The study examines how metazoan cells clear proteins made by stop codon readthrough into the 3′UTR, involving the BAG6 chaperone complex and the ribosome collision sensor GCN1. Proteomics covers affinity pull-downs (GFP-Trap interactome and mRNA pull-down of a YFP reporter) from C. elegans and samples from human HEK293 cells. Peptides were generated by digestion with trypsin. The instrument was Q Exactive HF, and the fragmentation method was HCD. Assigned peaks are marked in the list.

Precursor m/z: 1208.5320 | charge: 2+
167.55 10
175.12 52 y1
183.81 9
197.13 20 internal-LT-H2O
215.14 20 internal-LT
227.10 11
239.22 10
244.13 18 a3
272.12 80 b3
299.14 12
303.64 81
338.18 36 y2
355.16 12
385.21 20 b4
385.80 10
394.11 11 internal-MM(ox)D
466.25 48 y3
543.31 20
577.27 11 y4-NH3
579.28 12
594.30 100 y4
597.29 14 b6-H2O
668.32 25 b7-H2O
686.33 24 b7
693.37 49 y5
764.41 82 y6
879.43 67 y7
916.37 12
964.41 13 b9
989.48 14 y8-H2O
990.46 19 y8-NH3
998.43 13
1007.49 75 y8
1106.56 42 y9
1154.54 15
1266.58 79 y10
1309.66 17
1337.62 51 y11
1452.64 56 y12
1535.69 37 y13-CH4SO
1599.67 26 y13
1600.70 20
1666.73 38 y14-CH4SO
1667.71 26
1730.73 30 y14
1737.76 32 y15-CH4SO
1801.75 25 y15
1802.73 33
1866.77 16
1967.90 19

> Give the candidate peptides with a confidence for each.
DGVLTEAMM(ox)DAC(cam)VQDAVQQYR [strong]; or DGVLTEAM(ox)MDAC(cam)VQDAVQQYR [very weak]
Same sequence; the site is what is uncertain.

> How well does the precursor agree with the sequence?
By calculation the m/z is 1208.5325, which means an error of -0.4 ppm.

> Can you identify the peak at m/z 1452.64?
For m/z 1452.64, the assignment is y12: the last 12 residues (DACVQDAVQQYR), charge 1+.

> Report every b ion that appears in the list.
b3, b4, b7 and b9.